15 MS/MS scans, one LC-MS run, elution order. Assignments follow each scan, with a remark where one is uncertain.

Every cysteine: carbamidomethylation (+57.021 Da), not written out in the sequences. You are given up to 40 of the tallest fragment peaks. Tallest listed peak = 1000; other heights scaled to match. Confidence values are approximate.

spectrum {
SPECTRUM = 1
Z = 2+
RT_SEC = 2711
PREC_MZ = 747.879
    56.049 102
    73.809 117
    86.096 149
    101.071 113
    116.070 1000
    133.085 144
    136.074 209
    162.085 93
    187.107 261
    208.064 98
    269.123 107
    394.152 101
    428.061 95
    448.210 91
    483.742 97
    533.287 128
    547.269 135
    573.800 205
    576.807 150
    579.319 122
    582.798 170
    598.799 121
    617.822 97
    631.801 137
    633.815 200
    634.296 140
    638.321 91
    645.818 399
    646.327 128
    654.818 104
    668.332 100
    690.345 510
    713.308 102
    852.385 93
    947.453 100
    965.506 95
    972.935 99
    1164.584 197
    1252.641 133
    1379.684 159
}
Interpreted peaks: 116.070 is y1, 187.107 is y2, 579.319 is b6, 965.506 is b10, 1164.584 is b12, 582.798 is b12^2, 654.818 is b14^2, 1379.684 is b15, 690.345 is b15^2, 573.800 is b12-H2O^2, 645.818 is b14-H2O^2, 646.327 is b14-NH3^2, 86.096 is immonium L/I, 101.071 is immonium Q
Likeliest peptide: AISHGIESGIQASGAP
Estimated probability: 0.75
Neutral mass: 1493.743 Da

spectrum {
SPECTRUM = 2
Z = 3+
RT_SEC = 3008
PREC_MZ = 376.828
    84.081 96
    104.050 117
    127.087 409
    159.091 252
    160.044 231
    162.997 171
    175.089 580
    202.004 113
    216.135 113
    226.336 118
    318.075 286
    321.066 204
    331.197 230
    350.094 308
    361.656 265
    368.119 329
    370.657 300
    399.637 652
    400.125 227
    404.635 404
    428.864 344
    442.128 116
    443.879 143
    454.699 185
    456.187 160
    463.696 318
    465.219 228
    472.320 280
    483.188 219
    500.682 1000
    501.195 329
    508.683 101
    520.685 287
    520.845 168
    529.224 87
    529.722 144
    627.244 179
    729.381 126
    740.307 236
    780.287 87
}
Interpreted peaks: 331.197 is y3, 740.307 is y6, 370.657 is y6^2, 463.696 is y7^2, 216.135 is y2-H2O, 361.656 is y6-H2O^2, 175.089 is a2, 84.081 is immonium K-NH3, 104.050 is immonium M, 159.091 is immonium W
Likeliest peptide: AMWIEEPSK, carrying a calcium ion in place of two protons (+37.947 Da) at an undetermined site
Estimated probability: 0.90
Protein match: NADH dehydrogenase, subunit N (Ubiquinone) (nuoN, I3R394) | Residues: 454-462 | Neutral mass: 1127.462 Da

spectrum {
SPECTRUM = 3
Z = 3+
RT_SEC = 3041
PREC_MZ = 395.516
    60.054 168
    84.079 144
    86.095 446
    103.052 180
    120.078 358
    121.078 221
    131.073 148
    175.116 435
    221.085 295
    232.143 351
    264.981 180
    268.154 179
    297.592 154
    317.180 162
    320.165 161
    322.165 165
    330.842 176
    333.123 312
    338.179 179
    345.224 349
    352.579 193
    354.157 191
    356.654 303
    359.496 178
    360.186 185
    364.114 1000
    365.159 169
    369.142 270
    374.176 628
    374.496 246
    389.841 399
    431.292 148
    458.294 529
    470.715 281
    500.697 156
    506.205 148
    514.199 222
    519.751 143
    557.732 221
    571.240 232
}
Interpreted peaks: none made
Likeliest peptide: not identified
Neutral mass: 1183.526 Da

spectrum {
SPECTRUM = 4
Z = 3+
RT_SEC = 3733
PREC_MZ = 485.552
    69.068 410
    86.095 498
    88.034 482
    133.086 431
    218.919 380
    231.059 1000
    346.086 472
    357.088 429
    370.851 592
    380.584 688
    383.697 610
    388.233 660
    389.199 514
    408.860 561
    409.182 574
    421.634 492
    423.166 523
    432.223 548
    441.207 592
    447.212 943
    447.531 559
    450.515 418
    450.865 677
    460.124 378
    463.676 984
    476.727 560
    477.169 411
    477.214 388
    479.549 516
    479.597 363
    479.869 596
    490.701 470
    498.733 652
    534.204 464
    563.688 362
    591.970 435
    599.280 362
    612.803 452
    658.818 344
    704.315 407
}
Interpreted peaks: none made
Likeliest peptide: no reliable match
Neutral mass: 1453.634 Da

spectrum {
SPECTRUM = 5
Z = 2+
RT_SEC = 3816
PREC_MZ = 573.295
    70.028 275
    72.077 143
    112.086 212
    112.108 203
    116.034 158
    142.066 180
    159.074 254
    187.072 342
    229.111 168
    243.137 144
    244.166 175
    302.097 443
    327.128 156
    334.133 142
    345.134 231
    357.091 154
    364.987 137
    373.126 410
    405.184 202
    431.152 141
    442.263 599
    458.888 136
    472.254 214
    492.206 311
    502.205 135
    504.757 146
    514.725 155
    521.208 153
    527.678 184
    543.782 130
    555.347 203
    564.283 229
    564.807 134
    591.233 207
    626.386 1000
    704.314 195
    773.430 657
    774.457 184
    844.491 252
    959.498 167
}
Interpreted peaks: 244.166 is y2, 442.263 is y4, 555.347 is y5, 626.386 is y6, 844.491 is y8, 187.072 is b2, 302.097 is b3, 591.233 is b6, 704.314 is b7, 159.074 is a2, 564.283 is prec-H2O^2
Likeliest peptide: N(+0.98)ADAFAIPTPK
Estimated probability: 0.99
Modifications: deamidation on N1 | Cleavages seen: 6 of 10 | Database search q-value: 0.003 | Protein match: ABC transporter substrate-binding protein (dppA, I3R0P6) | Residues: 297-307 | Neutral mass: 1144.575 Da

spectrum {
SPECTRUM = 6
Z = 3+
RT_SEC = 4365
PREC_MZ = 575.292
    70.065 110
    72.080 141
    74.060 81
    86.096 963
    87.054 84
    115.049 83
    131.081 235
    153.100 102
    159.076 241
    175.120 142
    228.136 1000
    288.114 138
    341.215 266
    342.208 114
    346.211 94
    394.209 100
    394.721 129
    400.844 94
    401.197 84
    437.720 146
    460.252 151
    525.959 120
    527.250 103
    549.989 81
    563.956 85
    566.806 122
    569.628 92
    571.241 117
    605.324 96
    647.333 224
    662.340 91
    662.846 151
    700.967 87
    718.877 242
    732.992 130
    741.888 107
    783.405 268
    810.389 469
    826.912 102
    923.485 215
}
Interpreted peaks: none made
Likeliest peptide: no peptide assigned
Neutral mass: 1722.854 Da

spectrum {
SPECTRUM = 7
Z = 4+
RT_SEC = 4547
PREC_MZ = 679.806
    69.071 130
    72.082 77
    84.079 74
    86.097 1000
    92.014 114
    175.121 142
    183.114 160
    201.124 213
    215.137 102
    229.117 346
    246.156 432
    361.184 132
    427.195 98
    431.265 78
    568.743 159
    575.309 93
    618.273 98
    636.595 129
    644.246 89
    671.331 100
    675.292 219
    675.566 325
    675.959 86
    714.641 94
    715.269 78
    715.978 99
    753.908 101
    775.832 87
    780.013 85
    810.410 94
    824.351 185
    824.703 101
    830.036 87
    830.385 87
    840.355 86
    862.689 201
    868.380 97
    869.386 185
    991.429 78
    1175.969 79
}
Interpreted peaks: 175.121 is y1, 246.156 is y2, 361.184 is y3, 575.309 is y5, 830.036 is y24^3, 229.117 is b2, 868.380 is b17^2, 201.124 is a2, 675.566 is prec-NH3^4, 215.137 is internal TI, 72.082 is immonium V, 84.079 is immonium K-NH3, 86.097 is immonium L/I
Likeliest peptide: LDEDAALLAADGVAEKDGDAYTIDAR and a calcium ion in place of two protons (+37.947 Da), position not fixed by the fragments
Estimated probability: 0.40
Neutral mass: 2715.195 Da

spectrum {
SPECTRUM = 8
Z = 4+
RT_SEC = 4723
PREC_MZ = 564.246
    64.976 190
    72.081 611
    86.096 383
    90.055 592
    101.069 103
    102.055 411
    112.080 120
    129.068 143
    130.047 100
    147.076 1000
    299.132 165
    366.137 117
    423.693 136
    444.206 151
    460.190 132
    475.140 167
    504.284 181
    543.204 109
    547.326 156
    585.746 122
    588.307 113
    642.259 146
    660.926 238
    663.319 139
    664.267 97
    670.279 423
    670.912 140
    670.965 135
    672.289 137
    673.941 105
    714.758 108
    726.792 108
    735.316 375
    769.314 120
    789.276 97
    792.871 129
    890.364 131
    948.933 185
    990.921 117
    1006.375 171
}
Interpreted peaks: 90.055 is y1, 147.076 is y2, 735.316 is y13^2, 672.289 is b7, 726.792 is y13-NH3^2, 72.081 is immonium V, 86.096 is immonium L/I, 102.055 is immonium E
Likeliest peptide: GGDELAELGELDEREEVEVGA plus a calcium ion in place of two protons (+37.947 Da), site not determined
Estimated probability: 0.40
Neutral mass: 2252.955 Da

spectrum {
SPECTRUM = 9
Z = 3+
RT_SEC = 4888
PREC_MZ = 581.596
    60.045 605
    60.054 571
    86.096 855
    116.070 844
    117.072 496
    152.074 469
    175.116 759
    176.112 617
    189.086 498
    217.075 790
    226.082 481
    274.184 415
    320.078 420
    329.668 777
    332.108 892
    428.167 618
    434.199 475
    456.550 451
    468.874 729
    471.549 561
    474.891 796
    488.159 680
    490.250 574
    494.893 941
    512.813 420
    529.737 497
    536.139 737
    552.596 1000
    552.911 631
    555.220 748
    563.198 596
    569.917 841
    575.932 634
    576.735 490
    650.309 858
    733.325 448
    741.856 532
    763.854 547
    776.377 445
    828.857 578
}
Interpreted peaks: 175.116 is y1, 274.184 is y2, 490.250 is y4, 776.377 is y7, 763.854 is y13^2, 217.075 is b2, 332.108 is b3, 60.045 is a1, 189.086 is a2, 86.096 is immonium L/I
Likeliest peptide: SEDILEEITGQESVR with a potassium ion in place of a proton (+37.956 Da) (unlocalised)
Estimated probability: 0.40
Neutral mass: 1741.766 Da

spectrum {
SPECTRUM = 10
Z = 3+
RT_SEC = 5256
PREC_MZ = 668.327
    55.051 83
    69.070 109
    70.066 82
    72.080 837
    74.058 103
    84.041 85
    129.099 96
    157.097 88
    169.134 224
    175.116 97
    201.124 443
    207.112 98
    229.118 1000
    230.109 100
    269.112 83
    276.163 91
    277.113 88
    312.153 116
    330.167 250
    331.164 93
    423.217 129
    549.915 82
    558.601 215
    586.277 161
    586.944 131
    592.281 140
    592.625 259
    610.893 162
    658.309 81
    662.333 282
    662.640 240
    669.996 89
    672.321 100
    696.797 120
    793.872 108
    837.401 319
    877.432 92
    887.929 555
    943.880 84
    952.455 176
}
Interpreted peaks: 423.217 is y3, 837.401 is y15^2, 887.929 is y16^2, 952.455 is y17^2, 229.118 is b2, 330.167 is b3, 312.153 is b3-H2O, 201.124 is a2, 662.333 is prec-H2O^3, 157.097 is internal VG, 70.066 is immonium P, 72.080 is immonium V, 74.058 is immonium T
Likeliest peptide: VETPVFTSVGNVVNDEFK with a sodium ion in place of a proton (+21.982 Da) (unlocalised)
Estimated probability: 0.30
Neutral mass: 2001.959 Da

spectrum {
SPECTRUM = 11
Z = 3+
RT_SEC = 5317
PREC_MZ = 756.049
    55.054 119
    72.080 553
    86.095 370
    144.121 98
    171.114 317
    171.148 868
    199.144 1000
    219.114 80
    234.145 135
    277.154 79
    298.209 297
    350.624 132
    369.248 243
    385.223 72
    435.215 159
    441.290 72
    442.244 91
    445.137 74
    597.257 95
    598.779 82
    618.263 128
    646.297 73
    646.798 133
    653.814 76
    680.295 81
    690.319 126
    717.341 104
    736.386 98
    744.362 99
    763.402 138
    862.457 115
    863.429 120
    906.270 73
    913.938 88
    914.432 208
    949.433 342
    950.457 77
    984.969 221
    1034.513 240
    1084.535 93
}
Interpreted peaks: 234.145 is y2, 435.215 is y4, 763.402 is y7, 862.457 is y8, 863.429 is y16^2, 913.938 is y17^2, 984.969 is y19^2, 1034.513 is y20^2, 199.144 is b2, 298.209 is b3, 369.248 is b4, 171.148 is a2, 171.114 is internal VA, 72.080 is immonium V, 86.095 is immonium L/I
Likeliest peptide: VVVAATGDDDVNLLVSQLSNSK plus a sodium ion in place of a proton (+21.982 Da), site not determined
Estimated probability: 0.40
Neutral mass: 2265.125 Da

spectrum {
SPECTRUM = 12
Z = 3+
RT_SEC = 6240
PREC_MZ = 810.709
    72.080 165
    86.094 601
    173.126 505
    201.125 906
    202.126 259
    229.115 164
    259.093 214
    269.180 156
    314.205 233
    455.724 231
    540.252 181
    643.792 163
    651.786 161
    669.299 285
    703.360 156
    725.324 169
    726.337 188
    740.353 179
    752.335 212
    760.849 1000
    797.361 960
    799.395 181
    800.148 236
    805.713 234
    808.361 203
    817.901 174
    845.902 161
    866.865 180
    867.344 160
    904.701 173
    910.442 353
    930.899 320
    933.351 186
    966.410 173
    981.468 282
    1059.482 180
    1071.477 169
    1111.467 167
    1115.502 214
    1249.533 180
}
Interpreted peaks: 540.252 is y4, 669.299 is y5, 740.353 is y6, 797.361 is y7, 910.442 is y8, 455.724 is y8^2, 981.468 is y9, 866.865 is y16^2, 930.899 is y17^2, 966.410 is y18^2, 1115.502 is y21^2, 201.125 is b2, 314.205 is b3, 173.126 is a2, 229.115 is internal VE, 72.080 is immonium V, 86.094 is immonium L/I
Likeliest peptide: SLLGQAQGDVEEAEALGAEFM(+15.99)AR plus a sodium ion in place of a proton (+21.982 Da), site not determined
Estimated probability: 0.90
Protein match: Small ribosomal subunit protein uS4 (rpsD, I3R8A8) | Residues: 56-78 | Neutral mass: 2429.105 Da

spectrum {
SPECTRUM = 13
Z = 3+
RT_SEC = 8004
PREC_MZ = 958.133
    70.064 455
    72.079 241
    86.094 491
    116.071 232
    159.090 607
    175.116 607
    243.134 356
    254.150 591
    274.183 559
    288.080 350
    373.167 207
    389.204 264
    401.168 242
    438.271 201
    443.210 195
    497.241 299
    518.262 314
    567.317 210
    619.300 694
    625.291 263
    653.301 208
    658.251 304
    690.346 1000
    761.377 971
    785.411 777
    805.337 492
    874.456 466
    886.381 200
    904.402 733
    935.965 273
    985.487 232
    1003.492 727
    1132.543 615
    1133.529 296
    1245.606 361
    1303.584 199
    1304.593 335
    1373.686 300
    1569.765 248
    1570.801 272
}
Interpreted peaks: 175.116 is y1, 274.183 is y2, 518.262 is y4, 619.300 is y5, 690.346 is y6, 761.377 is y7, 874.456 is y8, 1132.543 is y10, 1373.686 is y13, 785.411 is y15^2, 288.080 is b3, 401.168 is b4, 805.337 is b8, 904.402 is b9, 1003.492 is b10, 1303.584 is b13, 985.487 is y9-H2O, 886.381 is b9-H2O, 243.134 is internal IE, 254.150 is internal PVG, 438.271 is internal PVGAI, 443.210 is internal AIEE, 70.064 is immonium P, 72.079 is immonium V, 86.094 is immonium L/I, 159.090 is immonium W
Likeliest peptide: N(+0.98)GDIDAAFVVGGWPVGAIEELAATEDVR
Estimated probability: 0.95
Modifications: deamidation on N1 | Cleavages seen: 15 of 27 | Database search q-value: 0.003 | Protein match: C4-dicarboxylate ABC transporter substrate-binding protein (imp, I3R8S8) | Residues: 211-238 | Neutral mass: 2871.377 Da

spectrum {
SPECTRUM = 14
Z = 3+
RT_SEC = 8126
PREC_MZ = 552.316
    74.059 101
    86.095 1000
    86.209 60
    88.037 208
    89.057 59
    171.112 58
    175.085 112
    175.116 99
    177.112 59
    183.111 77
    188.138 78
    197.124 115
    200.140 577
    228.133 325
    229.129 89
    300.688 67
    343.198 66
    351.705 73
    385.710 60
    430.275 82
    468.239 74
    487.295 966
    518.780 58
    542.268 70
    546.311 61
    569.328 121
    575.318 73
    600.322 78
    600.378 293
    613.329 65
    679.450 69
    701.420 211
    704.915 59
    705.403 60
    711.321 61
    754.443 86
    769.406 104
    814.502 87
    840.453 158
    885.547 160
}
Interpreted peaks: 175.116 is y1, 430.275 is y4, 487.295 is y5, 600.378 is y6, 300.688 is y6^2, 701.420 is y7, 814.502 is y8, 885.547 is y9, 228.133 is b2, 569.328 is b5, 769.406 is b7, 840.453 is b8, 229.129 is y2-NH3, 704.915 is y14-H2O^2, 705.403 is y14-NH3^2, 200.140 is a2, 546.311 is prec-NH3^3, 171.112 is internal LG, 343.198 is internal TLGA, 74.059 is immonium T, 86.095 is immonium L/I
Likeliest peptide: NILDIAEAITLGALAR at M+1
Estimated probability: 0.80
Neutral mass: 1653.926 Da (M+1 peak)

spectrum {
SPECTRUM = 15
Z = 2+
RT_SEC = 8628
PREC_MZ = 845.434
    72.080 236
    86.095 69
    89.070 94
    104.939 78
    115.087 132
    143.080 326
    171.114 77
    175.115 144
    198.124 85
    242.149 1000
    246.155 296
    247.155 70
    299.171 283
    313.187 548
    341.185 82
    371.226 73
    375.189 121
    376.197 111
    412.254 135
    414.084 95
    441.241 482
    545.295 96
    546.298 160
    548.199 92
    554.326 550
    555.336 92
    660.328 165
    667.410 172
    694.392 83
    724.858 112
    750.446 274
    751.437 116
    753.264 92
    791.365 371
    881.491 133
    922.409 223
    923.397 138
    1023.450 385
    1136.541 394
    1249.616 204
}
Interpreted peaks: 175.115 is y1, 246.155 is y2, 545.295 is y5, 660.328 is y6, 791.365 is y7, 922.409 is y8, 1023.450 is y9, 1136.541 is y10, 1249.616 is y11, 724.858 is y13^2, 143.080 is b1, 242.149 is b2, 313.187 is b3, 441.241 is b4, 554.326 is b5, 667.410 is b6, 750.446 is b7-H2O, 751.437 is b7-NH3, 881.491 is b8-H2O, 115.087 is a1, 299.171 is internal VAQ, 412.254 is internal VAQL, 72.080 is immonium V, 86.095 is immonium L/I
Likeliest peptide: (+43.01)-VVAQLLTMMDGLEAR
Estimated probability: 0.90
Modifications: carbamylation on the N-terminus | Cleavages seen: 12 of 14 | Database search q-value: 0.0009 | Protein match: AAA family ATPase (aaa, I3R764) | Residues: 309-323 | Neutral mass: 1688.853 Da

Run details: Taxonomy: Haloferax mediterranei ATCC 33500. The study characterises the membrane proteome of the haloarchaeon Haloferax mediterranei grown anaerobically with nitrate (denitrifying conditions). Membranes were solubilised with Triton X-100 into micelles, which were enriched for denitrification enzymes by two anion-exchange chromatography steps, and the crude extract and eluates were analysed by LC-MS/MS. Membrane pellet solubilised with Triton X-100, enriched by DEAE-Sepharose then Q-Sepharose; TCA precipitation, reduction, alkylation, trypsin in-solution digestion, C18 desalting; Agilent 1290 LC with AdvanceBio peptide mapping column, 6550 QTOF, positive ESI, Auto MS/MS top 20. Sample details: strain: R-4 (ATCC 33500); material: membrane fraction (detergent micelles); genotype: wild type; treatment: anaerobic with 50 mM nitrate (denitrifying); time: 6 days anaerobic incubation; medium: 20% salt water with 0.5% yeast extract; extract: Triton X-100 solubilised membrane proteins; method: reversed-phase peptide LC, positive ESI QTOF, Auto MS/MS. The protease here was trypsin. Which fragmentation method? CID.